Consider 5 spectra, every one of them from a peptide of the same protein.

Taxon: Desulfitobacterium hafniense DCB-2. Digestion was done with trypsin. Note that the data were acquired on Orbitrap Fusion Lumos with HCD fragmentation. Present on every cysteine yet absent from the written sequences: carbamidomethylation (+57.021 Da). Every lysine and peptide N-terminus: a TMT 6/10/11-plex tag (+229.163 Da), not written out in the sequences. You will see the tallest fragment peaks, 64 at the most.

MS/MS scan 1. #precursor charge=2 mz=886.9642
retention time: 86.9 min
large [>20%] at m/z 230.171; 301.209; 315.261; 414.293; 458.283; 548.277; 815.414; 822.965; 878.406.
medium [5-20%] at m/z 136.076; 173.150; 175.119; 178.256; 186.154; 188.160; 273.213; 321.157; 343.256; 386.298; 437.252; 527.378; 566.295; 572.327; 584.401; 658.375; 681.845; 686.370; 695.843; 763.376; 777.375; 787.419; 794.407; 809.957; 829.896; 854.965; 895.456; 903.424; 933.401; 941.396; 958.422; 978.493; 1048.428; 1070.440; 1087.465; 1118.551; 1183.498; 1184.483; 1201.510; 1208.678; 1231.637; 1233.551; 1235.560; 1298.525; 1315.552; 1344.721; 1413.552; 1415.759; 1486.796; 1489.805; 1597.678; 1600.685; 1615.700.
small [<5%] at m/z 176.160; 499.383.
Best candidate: AILGM(ox)M(ox)TVEEVYR, probability 99%
Marked peaks: y1 = 175.119, y3 = 437.252, y4 = 566.295, y6 = 794.407, y7 = 895.456, b1 = 301.209, b2 = 414.293, b3 = 527.378, b4 = 584.401, y2-NH3 = 321.157, y6-NH3 = 777.375, y8-CH4SO = 978.493, a1 = 273.213, a2 = 386.298, a3 = 499.383, p-CH4SO^2 = 854.965, Imm-Y = 136.076, whole tag = 230.171

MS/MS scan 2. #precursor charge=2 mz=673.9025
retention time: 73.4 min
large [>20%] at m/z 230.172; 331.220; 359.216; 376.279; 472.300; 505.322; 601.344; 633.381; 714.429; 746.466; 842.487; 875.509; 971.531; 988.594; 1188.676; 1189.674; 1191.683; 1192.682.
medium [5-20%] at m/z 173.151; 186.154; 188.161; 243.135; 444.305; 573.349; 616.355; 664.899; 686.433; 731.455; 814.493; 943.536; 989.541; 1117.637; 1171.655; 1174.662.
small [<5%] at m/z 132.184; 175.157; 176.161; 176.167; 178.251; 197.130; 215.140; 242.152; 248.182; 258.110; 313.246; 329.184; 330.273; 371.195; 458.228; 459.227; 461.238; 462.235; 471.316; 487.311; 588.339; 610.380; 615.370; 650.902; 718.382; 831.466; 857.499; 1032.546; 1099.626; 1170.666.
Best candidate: EIEIQEK, probability 99%
Marked peaks: y1 = 376.279, y2 = 505.322, y3 = 633.381, y4 = 746.466, y5 = 875.509, y6 = 988.594, b1 = 359.216, b2 = 472.300, b3 = 601.344, b4 = 714.429, b5 = 842.487, b6 = 971.531, y2-H2O = 487.311, y3-H2O = 615.370, y3-NH3 = 616.355, y5-H2O = 857.499, a1 = 331.220, a2 = 444.305, a3 = 573.349, a4 = 686.433, a5 = 814.493, a6 = 943.536, p-H2O^2 = 664.899, int(IE-CO) = 215.140, int(IQ) = 242.152, int(IE) = 243.135, int(QE) = 258.110, int(EIQ) = 371.195, whole tag = 230.172

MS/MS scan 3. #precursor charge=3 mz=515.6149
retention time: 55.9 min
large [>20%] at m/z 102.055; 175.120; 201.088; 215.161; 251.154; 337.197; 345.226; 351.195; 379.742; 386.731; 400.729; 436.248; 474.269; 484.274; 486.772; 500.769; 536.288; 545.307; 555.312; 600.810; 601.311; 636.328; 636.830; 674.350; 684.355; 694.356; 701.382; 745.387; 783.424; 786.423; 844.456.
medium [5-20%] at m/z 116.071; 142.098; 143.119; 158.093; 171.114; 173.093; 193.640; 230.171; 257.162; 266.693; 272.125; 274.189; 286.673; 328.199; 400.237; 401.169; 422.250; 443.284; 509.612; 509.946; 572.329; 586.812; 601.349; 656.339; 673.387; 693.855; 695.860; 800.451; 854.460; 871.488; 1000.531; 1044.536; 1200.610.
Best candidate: RDAEVAEAEAVR, probability 99%
Marked peaks: y1 = 175.120, y2 = 274.189, y3 = 345.226, y4 = 474.269, y5 = 545.307, y6 = 674.350, y7 = 745.387, y8 = 844.456, y10 = 1044.536, b1^2 = 193.640, b2^2 = 251.154, b3^2 = 286.673, b4 = 701.382, b4^2 = 351.195, b5 = 800.451, b5^2 = 400.729, b6 = 871.488, b6^2 = 436.248, b7 = 1000.531, b7^2 = 500.769, b8^2 = 536.288, b9 = 1200.610, b9^2 = 600.810, b10^2 = 636.328, y1-NH3 = 158.093, y2-NH3 = 257.162, y3-NH3 = 328.199, y6-H2O = 656.339, b2-NH3 = 484.274, b3-NH3 = 555.312, b4-NH3 = 684.355, b5-NH3 = 783.424, b6-NH3 = 854.460, a4 = 673.387, p-H2O^3 = 509.612, int(VA-CO) = 143.119, int(VA) = 171.114, int(AE-CO) = 173.093, int(AE) = 201.088, int(AEA) = 272.125, int(AEAE) = 401.169, Imm-E = 102.055, whole tag = 230.171, b9^2 13C = 601.311, b10^2 13C = 636.830

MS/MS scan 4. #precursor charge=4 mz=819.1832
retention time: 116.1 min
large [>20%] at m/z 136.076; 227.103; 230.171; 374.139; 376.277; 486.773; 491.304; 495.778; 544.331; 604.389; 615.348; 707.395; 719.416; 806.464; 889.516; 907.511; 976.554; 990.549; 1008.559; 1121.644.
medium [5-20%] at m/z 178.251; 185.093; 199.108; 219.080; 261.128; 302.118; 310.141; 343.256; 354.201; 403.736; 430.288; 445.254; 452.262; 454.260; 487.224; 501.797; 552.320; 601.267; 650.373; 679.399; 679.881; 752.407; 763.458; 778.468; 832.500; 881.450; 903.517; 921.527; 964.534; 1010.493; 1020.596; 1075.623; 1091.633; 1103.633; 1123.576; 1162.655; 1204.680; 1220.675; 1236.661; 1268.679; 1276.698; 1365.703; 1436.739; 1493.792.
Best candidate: LSNYVTTLM(ox)ATAPEM(ox)LNSVSGIDLDK, probability 99%
Marked peaks: y1 = 376.277, y2 = 491.304, y3 = 604.389, y4 = 719.416, y5 = 832.500, y6 = 889.516, y7 = 976.554, y8 = 1075.623, y9 = 1162.655, y10 = 1276.698, y23^2 = 1365.703, b1 = 343.256, b2 = 430.288, b3 = 544.331, b4 = 707.395, b5 = 806.464, b6 = 907.511, b7 = 1008.559, b8 = 1121.644, b9 = 1268.679, b7-H2O = 990.549, b8-H2O = 1103.633, b9-CH4SO = 1204.680, b12-H2O = 1493.792, a4 = 679.399, a5 = 778.468, int(PE-CO) = 199.108, int(M(ox)A) = 219.080, int(PE) = 227.103, int(LM(ox)) = 261.128, int(PEM(ox)) = 374.139, int(PEM(ox)L) = 487.224, int(PEM(ox)LN) = 601.267, Imm-Y = 136.076, whole tag = 230.171

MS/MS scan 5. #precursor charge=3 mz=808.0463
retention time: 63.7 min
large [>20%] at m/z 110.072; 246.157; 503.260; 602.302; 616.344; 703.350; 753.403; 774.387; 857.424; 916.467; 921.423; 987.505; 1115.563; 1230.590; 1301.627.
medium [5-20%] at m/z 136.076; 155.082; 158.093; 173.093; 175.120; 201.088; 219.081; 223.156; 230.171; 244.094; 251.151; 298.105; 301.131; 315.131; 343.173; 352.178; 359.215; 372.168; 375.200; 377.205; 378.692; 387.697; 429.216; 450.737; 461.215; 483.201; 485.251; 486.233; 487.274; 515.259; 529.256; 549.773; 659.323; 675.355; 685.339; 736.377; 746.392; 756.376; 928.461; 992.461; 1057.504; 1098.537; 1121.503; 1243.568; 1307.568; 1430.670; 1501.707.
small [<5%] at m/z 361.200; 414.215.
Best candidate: EQDTAM(ox)AEADQAYHIQEAR, probability 99%
Marked peaks: y1 = 175.120, y2 = 246.157, y3 = 375.200, y4 = 503.260, y5 = 616.344, y6 = 753.403, y6^2 = 377.205, y7 = 916.467, y8 = 987.505, y9 = 1115.563, y10 = 1230.590, y11 = 1301.627, y12 = 1430.670, y13 = 1501.707, b1 = 359.215, b2 = 487.274, b3 = 602.302, b4 = 703.350, b5 = 774.387, b6 = 921.423, b7 = 992.461, b8 = 1121.503, b10 = 1307.568, y1-NH3 = 158.093, y4-H2O = 485.251, y4-NH3 = 486.233, y6-NH3 = 736.377, y9-NH3 = 1098.537, y9-NH3^2 = 549.773, b4-H2O = 685.339, b5-H2O = 756.376, b6-CH4SO = 857.424, b7-CH4SO = 928.461, b8-CH4SO = 1057.504, b10-CH4SO = 1243.568, a4 = 675.355, a5 = 746.392, int(TA-H2O) = 155.082, int(TA) = 173.093, int(AE) = 201.088, int(AM(ox)) = 219.081, int(HI-CO) = 223.156, int(QD) = 244.094, int(HI) = 251.151, int(YH) = 301.131, int(ADQ) = 315.131, int(AYH) = 372.168, int(YHI) = 414.215, Imm-H = 110.072, Imm-Y = 136.076, whole tag = 230.171

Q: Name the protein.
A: Band 7 protein (Dhaf_3314, B8G2I2).

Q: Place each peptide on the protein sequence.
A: AILGMMTVEEVYR (144-156), RDAEVAEAEAVR (208-219), EQDTAMAEADQAYHIQEAR (260-278), EIEIQEK (298-304), LSNYVTTLMATAPEMLNSVSGIDLDK (448-473).

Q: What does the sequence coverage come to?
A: 77 of 495 residues (16%).